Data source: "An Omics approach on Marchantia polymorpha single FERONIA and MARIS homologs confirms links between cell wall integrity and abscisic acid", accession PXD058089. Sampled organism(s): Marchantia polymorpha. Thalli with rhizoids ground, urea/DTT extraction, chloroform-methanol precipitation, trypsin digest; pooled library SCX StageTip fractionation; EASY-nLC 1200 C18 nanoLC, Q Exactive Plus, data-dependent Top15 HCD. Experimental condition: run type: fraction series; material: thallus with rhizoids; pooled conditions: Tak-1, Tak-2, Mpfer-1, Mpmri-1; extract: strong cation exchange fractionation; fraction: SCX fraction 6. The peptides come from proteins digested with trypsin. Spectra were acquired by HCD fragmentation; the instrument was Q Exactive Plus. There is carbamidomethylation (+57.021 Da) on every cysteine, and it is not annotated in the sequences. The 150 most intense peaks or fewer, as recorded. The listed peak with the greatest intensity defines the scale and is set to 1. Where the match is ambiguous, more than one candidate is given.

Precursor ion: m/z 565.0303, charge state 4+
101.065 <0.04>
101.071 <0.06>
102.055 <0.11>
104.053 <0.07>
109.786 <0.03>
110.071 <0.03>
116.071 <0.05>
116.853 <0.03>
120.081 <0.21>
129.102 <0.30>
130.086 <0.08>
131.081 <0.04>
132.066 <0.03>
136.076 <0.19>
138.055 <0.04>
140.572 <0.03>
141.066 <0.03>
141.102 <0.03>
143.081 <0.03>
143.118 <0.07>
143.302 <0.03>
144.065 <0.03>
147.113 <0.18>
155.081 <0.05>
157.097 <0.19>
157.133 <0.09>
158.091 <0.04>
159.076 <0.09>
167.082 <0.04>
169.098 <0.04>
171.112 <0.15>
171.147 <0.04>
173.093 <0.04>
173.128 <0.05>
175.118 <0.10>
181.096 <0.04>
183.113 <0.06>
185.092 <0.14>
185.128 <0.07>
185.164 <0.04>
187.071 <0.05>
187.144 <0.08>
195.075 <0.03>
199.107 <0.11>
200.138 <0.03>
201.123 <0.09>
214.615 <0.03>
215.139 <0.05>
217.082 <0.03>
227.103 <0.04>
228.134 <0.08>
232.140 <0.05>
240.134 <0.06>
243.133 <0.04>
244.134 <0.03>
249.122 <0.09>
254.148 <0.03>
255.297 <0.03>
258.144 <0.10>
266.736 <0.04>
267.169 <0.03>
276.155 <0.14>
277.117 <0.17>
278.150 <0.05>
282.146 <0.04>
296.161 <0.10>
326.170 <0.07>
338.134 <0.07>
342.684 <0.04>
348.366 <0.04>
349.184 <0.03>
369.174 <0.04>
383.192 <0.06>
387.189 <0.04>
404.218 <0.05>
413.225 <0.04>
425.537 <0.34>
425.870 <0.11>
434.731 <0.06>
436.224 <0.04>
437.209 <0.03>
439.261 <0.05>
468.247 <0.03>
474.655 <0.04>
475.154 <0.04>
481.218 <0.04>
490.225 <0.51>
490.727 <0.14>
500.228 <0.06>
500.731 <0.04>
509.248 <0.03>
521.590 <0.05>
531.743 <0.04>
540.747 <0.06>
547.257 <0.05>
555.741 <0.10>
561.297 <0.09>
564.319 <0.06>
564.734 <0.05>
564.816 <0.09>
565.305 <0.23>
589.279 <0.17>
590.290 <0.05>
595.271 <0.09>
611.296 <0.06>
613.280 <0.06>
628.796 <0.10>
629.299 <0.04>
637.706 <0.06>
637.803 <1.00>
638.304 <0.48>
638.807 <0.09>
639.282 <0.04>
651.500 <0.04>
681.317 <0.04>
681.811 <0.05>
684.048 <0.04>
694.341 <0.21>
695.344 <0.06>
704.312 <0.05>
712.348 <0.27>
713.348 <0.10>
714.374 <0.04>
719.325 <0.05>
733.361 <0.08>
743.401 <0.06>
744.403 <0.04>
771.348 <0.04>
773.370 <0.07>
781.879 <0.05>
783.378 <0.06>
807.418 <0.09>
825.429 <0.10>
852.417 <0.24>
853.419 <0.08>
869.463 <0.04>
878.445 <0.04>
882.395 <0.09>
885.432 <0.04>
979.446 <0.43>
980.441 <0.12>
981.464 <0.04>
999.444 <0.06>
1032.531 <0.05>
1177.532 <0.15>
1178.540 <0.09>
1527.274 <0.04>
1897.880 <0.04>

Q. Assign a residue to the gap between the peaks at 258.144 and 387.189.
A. The separation is 129.045, consistent with glutamate (E) at residue mass 129.043.

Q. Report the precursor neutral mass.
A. The m/z less the proton mass (1.00728), all multiplied by 4, is 2256.092 Da.

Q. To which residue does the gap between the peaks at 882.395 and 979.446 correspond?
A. They sit 97.051 apart, and that matches proline (P) (residue mass 97.053).

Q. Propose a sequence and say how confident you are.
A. EKEPEVIASPPTPPEQHDEK
ID confidence: very strong
Other candidates: -

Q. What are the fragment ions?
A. 101.071 Q immonium, 102.055 a1, 110.071 H immonium, 129.102 y1-H2O, 130.086 y1-NH3, 131.081 internal-AS-CO, 141.066 internal-AS-H2O, 147.113 y1, 157.133 internal-IA-CO, 159.076 internal-AS, 171.112 internal-PT-CO, 181.096 internal-PT-H2O, 185.092 b3-H2O(2+), 185.128 internal-IA, 199.107 internal-PT, 227.103 internal-EP, 240.134 b2-H2O, 258.144 b2, 276.155 y2, 278.150 internal-PPT-H2O, 282.146 internal-SPP, 296.161 internal-PPT, 326.170 internal-PEV, 369.174 b3-H2O, 383.192 internal-SPPT, 387.189 b3, 404.218 b7-H2O(2+), 413.225 b7(2+), 425.537 y11(3+), 425.870 y11(3+) M+1, 481.218 y8-H2O(2+), 490.225 y8(2+), 490.727 y8(2+) M+1, 531.743 y9-H2O(2+), 540.747 y9(2+), 589.279 y10(2+), 595.271 b5-H2O, 613.280 b5, 628.796 y11-H2O(2+), 629.299 y11-H2O(2+) M+1, 637.803 y11(2+), 638.304 y11(2+) M+1, 638.807 y11(2+) M+2, 639.282 y5-NH3, 681.317 y12(2+), 694.341 b6-H2O, 695.344 b6-H2O M+1, 712.348 b6, 713.348 b6 M+1, 773.370 y14(2+), 807.418 b7-H2O, 825.429 b7, 878.445 b8-H2O, 882.395 y7, 979.446 y8, 980.441 y8 M+1, 1177.532 y10, 1178.540 y10 M+1

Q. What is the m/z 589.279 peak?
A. The signal at m/z 589.279 is annotated y10(2+): the last 10 residues (PTPPEQHDEK), charge 2+.

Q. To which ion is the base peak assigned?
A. mz=637.803; ion=y11(2+); description=the last 11 residues (PPTPPEQHDEK), charge 2+